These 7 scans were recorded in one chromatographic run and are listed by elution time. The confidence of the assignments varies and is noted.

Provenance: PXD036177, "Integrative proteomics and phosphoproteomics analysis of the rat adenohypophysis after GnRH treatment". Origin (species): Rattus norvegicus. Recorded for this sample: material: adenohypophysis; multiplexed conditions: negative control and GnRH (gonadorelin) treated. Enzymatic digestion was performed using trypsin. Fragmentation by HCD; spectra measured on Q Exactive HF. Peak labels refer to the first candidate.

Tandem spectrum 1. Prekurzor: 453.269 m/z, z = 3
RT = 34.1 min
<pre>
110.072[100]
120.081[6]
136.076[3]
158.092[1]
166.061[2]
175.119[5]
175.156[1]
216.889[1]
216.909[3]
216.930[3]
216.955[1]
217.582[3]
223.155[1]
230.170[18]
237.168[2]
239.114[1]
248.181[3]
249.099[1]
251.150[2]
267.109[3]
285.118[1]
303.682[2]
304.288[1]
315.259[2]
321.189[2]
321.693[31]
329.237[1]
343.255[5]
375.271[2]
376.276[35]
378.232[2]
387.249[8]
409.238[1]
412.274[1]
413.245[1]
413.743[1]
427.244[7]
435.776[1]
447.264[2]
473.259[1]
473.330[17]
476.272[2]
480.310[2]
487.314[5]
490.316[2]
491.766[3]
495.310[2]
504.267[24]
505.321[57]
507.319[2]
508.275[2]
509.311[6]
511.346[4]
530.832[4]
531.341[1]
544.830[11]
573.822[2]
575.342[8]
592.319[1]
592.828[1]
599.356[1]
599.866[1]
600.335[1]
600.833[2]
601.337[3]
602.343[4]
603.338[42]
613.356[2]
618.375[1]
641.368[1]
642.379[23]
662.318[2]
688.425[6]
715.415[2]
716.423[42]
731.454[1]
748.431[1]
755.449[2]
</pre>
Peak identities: 110.07 is immonium H | 505.32 is y2 | 716.42 is b4 | 376.28 is y1 | 321.69 is y3++ | 642.38 is y3 | 230.17 is cleaved tag | 427.24 is b5++ | 688.43 is a4 | 343.26 is b1 | 267.11 is int EH | 491.77 is b6++ | 315.26 is a1 | 508.28 is y6++ | 447.26 is parent-H2O+++ | 239.11 is int EH-CO | 249.10 is int EH-H2O
Possible identities:
#1 (tmt)-LMLEHEK(tmt)	45%
#2 (tmt)-LMELHEK(tmt)	25%
#3 other	30%
Two adjacent residues could be the other way round.
Neutral mass: 1356.785 Da

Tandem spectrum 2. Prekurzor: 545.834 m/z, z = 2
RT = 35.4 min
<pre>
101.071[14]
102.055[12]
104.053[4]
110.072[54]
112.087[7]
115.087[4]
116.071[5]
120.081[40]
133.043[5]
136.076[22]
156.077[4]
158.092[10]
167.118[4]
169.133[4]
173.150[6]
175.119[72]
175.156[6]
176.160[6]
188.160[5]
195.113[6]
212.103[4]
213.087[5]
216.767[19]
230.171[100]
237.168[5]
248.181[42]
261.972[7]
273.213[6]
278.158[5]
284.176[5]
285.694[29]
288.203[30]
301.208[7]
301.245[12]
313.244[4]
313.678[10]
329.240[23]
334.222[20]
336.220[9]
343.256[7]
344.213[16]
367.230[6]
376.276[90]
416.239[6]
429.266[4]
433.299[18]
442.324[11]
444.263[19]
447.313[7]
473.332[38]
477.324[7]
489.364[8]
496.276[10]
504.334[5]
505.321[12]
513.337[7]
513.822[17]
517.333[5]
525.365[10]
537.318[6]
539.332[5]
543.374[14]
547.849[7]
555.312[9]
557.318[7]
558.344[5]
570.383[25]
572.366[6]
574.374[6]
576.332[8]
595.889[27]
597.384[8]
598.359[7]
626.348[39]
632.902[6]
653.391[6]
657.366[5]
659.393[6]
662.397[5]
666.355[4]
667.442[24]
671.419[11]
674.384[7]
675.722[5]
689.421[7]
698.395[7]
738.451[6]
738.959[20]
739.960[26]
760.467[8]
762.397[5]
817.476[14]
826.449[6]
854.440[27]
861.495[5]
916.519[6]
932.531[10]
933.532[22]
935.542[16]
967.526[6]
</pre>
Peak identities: 230.17 is cleaved tag | 175.12 is y1 | 120.08 is immonium F | 817.48 is b6 | 101.07 is immonium Q | 671.42 is b4-H2O | 158.09 is y1-NH3 | 760.47 is b5 | 576.33 is b3 | 301.21 is b1 | 112.09 is immonium R-NH3 | 689.42 is b4 | 537.32 is parent-NH3++ | 273.21 is a1 | 662.40 is y6 | 429.27 is b2
Possible identities:
#1 (tmt)-AQFLAGVR	90%
Molecular formula: C47[13C]4H84N13[15N]O12
Calculated monoisotopic mass: 1089.6498 Da
Bond coverage: 7 of 7
Organism: Rattus norvegicus
Neutral mass: 1089.653 Da
Order taken from the database: none
Probably co-isolated: (tmt)-NPNAPMLPPPK(tmt)/3 at m/z 545.32, with 376.28 is y1 | 473.33 is y2 | 555.31 is b3 | 570.38 is y3 | 626.35 is b4 | 854.44 is b6 | 967.53 is b7

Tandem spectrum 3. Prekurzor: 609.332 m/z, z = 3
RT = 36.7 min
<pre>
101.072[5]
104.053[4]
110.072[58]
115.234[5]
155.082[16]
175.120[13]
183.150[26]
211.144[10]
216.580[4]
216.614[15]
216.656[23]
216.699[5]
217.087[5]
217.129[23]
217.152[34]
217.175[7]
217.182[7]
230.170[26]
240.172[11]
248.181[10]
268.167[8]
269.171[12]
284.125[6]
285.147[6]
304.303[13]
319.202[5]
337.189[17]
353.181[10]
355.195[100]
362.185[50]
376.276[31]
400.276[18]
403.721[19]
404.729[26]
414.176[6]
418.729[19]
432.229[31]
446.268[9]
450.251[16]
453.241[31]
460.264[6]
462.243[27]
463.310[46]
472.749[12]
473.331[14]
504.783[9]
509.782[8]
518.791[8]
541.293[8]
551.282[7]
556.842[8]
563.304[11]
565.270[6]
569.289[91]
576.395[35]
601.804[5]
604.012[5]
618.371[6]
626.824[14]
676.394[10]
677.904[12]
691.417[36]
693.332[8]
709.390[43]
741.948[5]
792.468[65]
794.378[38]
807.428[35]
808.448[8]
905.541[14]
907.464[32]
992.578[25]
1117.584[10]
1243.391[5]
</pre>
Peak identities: 355.20 is b5++ | 110.07 is immonium H | 709.39 is b5 | 794.38 is y6 | 907.46 is y7 | 230.17 is cleaved tag | 403.72 is b6++ | 400.28 is b2 | 450.25 is y3 | 175.12 is y1 | 269.17 is b3++ | 693.33 is y5 | 460.26 is b7++ | 565.27 is y4 | 101.07 is immonium Q
Possible identities:
#1 (tmt)-GLHGDPLLTQDFQR	99%
Molecular formula: C78[13C]4H129N22[15N]O24
Calculated monoisotopic mass: 1824.9685 Da
Bond coverage: 10 of 13
Organism: Rattus norvegicus
Neutral mass: 1824.974 Da
Order taken from the database: G1-L2, G4-D5, F12-Q13
Probably co-isolated: (tmt)-SDHPGISITDLSK(tmt)/3 at m/z 610.01, with 376.28 is y1 | 432.23 is b2 | 463.31 is y2 | 569.29 is b3 | 576.40 is y3 | 691.42 is y4 | 792.47 is y5 | 992.58 is y7

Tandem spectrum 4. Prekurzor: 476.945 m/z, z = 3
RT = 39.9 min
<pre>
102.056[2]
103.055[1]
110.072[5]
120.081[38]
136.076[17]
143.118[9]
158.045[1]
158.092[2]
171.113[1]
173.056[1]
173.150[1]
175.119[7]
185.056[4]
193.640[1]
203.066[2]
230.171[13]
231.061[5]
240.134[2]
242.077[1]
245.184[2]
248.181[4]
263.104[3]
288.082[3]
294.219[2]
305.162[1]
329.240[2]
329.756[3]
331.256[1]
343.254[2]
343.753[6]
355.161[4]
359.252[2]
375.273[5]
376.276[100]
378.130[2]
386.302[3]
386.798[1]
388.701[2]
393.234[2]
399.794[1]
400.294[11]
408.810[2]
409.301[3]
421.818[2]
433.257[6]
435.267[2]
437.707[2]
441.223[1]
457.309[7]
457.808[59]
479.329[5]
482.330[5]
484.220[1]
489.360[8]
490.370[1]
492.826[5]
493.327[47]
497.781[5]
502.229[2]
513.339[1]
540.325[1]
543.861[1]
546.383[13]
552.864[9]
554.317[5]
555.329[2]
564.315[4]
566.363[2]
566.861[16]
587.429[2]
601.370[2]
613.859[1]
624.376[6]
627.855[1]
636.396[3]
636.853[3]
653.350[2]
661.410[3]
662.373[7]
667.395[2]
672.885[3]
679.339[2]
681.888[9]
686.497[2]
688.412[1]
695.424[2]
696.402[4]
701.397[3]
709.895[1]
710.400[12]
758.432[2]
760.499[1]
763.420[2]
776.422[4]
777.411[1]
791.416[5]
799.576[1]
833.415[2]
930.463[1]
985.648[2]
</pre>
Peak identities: 120.08 is immonium F | 230.17 is cleaved tag | 175.12 is y1 | 433.26 is b6++ | 497.78 is b7++ | 482.33 is b2-NH3 | 554.32 is b8++ | 564.32 is y4 | 636.40 is b4-NH3 | 679.34 is y5 | 102.06 is immonium E | 158.09 is y1-NH3 | 833.42 is y7 | 388.70 is y6++ | 435.27 is y3 | 193.64 is b1++ | 627.86 is b9++ | 930.46 is y8 | 305.16 is y2-NH3
Possible identities:
#1 (tmt)-RLPGPDELFR	90%
Molecular formula: C62[13C]4H106N17[15N]O17
Calculated monoisotopic mass: 1427.8088 Da
Bond coverage: 9 of 9
Neutral mass: 1427.813 Da
Order taken from the database: none

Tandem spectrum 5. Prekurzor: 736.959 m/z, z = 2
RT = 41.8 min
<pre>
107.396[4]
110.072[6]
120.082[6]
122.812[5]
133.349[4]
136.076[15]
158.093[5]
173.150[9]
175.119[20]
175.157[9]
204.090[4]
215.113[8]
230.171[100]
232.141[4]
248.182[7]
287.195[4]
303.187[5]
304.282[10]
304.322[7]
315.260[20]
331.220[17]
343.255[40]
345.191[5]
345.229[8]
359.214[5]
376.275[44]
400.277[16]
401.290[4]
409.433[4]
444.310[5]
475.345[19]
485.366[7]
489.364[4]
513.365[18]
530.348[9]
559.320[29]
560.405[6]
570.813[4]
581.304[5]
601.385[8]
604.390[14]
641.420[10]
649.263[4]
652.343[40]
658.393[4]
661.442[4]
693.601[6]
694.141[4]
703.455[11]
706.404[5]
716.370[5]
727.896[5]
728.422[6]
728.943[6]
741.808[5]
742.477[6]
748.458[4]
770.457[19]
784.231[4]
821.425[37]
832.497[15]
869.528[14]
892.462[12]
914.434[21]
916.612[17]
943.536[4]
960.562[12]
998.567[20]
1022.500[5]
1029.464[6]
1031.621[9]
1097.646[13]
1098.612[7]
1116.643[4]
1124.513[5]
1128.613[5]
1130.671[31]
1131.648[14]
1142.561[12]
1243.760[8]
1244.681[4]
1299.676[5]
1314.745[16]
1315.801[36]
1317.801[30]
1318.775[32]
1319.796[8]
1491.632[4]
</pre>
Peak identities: 230.17 is cleaved tag | 376.28 is y1 | 343.26 is b1 | 1130.67 is y8 | 998.57 is b7 | 315.26 is a1 | 770.46 is b5 | 475.35 is y2 | 513.37 is b3 | 400.28 is b2 | 832.50 is y5 | 604.39 is y3 | 869.53 is b6 | 1097.65 is b8 | 960.56 is y6 | 703.46 is y4 | 641.42 is b4 | 485.37 is a3 | 943.54 is y6-NH3
Possible identities:
#1 (tmt)-IGLQEVEVK(tmt)	99%
Molecular formula: C61[13C]8H119N13[15N]2O19
Calculated monoisotopic mass: 1471.9016 Da
Bond coverage: 8 of 8
Organism: Rattus norvegicus
Neutral mass: 1471.903 Da
Order taken from the database: none
Probably co-isolated: (tmt)-TIDFDAYSVGR/2 at m/z 736.88, with 175.12 is y1 | 232.14 is y2 | 581.30 is y5 | 652.34 is y6 | 706.40 is b4 | 821.43 is b5 | 892.46 is b6 | 914.43 is y8 | 1029.46 is y9 | 1142.56 is b8

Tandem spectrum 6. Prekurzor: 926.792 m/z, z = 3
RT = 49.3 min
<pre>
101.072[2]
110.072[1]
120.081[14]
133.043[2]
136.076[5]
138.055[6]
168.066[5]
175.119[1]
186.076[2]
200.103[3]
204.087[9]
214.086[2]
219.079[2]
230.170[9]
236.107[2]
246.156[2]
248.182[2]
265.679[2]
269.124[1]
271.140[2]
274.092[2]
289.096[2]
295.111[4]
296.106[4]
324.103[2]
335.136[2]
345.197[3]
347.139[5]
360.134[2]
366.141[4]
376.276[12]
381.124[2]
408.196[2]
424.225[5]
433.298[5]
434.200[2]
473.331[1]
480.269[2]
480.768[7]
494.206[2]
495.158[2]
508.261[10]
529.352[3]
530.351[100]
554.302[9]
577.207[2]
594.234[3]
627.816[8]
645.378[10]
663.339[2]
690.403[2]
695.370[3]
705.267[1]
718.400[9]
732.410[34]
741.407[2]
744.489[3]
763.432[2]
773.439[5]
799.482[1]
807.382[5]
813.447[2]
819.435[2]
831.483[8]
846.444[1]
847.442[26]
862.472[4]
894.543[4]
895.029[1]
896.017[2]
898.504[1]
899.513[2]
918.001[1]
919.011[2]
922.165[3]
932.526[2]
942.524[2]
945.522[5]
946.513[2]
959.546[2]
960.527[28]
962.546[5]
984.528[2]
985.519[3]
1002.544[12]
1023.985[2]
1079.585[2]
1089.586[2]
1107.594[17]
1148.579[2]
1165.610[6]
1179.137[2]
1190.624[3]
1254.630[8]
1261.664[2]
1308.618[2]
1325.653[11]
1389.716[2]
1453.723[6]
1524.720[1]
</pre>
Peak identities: 530.35 is y3 | 732.41 is y5 | 960.53 is b6 | 847.44 is b5 | 1107.59 is b7 | 120.08 is immonium F | 376.28 is y1 | 1002.54 is y8 | 645.38 is y4 | 508.26 is b2 | 230.17 is cleaved tag | 718.40 is b4 | 831.48 is y6 | 1254.63 is b8 | 1165.61 is y9 | 1453.72 is b10 | 433.30 is y2 | 347.14 is int M(ox)AQ | 945.52 is y7 | 136.08 is immonium Y | 295.11 is int FM(ox) | 296.11 is int C(cam)Y-CO | 345.20 is b1 | 985.52 is y8-NH3 | 1190.62 is b8-CH4SO | 200.10 is int AQ | 101.07 is immonium Q | 219.08 is int M(ox)A | 289.10 is int QC(cam) | 265.68 is y3++ | 324.10 is int C(cam)Y | 494.21 is int FM(ox)AQ | 133.04 is immonium C(cam) | 480.27 is a2 | 1148.58 is y9-NH3 | 932.53 is a6 | 335.14 is int YGN | 690.40 is a4 | 1308.62 is y10-NH3 | 360.13 is int AQC(cam) | 1261.66 is b9-CH4SO | 271.14 is int GNV | 1089.59 is b7-H2O | 381.12 is int C(cam)YG | 408.20 is int LFM(ox) | 984.53 is y8-H2O
Possible identities:
#1 (tmt)-DYPLELFM(ox)AQC(cam)YGNVSDPGK(tmt)	99%
Molecular formula: C118[13C]8H190N26[15N]2O38S2
Calculated monoisotopic mass: 2777.3446 Da
Bond coverage: 17 of 19
Organism: Rattus norvegicus
Neutral mass: 2777.354 Da
Order taken from the database: P3-L4, A9-Q10

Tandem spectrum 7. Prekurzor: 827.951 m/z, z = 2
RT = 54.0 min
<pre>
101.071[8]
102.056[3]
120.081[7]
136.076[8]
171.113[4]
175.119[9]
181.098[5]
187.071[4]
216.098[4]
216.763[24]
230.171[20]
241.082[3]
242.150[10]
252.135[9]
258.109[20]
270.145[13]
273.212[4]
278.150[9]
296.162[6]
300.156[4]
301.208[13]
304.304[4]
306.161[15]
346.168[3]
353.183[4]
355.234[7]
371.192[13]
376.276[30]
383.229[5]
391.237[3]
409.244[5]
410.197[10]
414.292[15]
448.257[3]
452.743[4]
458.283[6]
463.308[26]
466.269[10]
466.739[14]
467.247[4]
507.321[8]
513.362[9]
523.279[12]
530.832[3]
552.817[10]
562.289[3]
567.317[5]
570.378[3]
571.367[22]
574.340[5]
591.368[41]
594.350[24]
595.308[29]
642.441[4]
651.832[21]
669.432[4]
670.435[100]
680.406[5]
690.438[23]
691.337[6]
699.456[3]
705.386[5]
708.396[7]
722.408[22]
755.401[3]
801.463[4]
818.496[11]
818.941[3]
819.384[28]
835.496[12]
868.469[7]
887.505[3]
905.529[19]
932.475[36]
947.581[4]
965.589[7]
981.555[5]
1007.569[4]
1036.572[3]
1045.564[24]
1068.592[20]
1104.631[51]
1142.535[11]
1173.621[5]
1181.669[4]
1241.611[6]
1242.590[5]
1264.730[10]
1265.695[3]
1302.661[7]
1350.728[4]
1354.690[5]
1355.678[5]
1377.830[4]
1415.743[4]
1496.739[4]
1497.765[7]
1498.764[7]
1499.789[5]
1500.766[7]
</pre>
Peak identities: 819.38 is y7-H2O | 230.17 is cleaved tag | 414.29 is b2 | 306.16 is y2 | 301.21 is b1 | 818.50 is b6 | 1142.54 is y10 | 410.20 is y7-H2O++ | 513.36 is b3 | 175.12 is y1 | 120.08 is immonium F | 1241.61 is y11 | 1354.69 is y12 | 273.21 is a1 | 818.94 is parent-H2O++ | 570.38 is b4 | 102.06 is immonium E | 1036.57 is b8
Possible identities:
#1 (tmt)-ALVGTFMSALEMR	90%
Molecular formula: C70[13C]4H124N17[15N]O20S2
Calculated monoisotopic mass: 1653.8785 Da
Bond coverage: 8 of 12
Organism: Rattus norvegicus
Neutral mass: 1653.887 Da
Order taken from the database: T5-F6, M7-S8, A9-E11